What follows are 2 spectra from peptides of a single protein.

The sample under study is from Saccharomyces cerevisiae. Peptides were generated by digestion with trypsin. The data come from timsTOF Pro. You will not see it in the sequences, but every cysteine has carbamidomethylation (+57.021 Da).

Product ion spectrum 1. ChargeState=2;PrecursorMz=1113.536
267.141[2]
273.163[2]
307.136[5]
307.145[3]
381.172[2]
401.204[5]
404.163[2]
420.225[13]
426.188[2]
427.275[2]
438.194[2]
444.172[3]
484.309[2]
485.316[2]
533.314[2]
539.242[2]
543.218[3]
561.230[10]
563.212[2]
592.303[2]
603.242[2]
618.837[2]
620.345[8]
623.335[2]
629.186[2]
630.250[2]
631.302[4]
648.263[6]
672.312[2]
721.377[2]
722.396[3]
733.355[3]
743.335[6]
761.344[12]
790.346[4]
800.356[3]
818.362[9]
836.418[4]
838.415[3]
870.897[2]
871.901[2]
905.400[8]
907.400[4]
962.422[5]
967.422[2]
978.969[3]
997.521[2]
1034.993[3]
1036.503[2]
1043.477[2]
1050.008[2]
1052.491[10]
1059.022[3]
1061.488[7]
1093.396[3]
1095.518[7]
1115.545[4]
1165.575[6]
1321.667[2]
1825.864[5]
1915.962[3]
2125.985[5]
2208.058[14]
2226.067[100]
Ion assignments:
2226.067  precursor
420.225  y3
761.344  b7
561.230  b5
1052.491  y9
818.362  b8
905.400  b9
620.345  y5
1061.488  b11
1165.575  y10
743.335  b7-H2O
648.263  b6
401.204  b4
1825.864  y17
962.422  b10
836.418  y7
733.355  y14 2+
307.145  y2
543.218  b5-H2O
800.356  b8-H2O
533.314  y4
1043.477  b11-H2O
1321.667  y12
630.250  b6-H2O
Candidates: {"SAIECSLGSGVISEDTSLLCK": "99%"}

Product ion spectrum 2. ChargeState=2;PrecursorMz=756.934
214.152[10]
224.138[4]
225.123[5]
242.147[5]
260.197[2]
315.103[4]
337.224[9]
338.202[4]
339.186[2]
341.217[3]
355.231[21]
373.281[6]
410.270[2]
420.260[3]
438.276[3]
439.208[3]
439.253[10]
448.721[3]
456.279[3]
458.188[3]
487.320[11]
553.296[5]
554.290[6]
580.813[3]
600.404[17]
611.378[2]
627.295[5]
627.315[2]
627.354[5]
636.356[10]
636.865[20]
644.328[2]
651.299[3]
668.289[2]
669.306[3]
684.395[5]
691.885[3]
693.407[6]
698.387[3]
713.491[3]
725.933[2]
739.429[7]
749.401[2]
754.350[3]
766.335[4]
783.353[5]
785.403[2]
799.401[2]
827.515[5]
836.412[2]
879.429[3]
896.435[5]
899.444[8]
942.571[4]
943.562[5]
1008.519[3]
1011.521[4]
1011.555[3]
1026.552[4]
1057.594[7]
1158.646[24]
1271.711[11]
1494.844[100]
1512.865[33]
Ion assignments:
1512.865  precursor
1158.646  y10
355.231  b3
600.404  y5
487.320  y4
1271.711  y11
636.356  y11 2+
214.152  a2
439.253  b4-NH3
337.224  b3-H2O
1057.594  y9
373.281  y3
554.290  b5-NH3
553.296  b5-H2O
896.435  b8-NH3
627.354  y11-H2O 2+
684.395  y12-NH3 2+
242.147  b2
225.123  b2-NH3
783.353  b7-NH3
338.202  b3-NH3
224.138  b2-H2O
942.571  y8
1026.552  b9
341.217  int. NLL
438.276  b4-H2O
713.491  y6
1008.519  b9-H2O
456.279  b4
458.188  int. DDNL
669.306  b6-NH3
260.197  y2
Candidates: {"QLLTDDNLLNIIK": "99%"}

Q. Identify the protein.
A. Triacylglycerol lipase 3 (TGL3, P40308).

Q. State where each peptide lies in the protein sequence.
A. QLLTDDNLLNIIK (256-268), SAIECSLGSGVISEDTSLLCK (359-379).

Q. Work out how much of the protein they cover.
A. Residues covered: 34; residues in the protein: 642; coverage: 5%.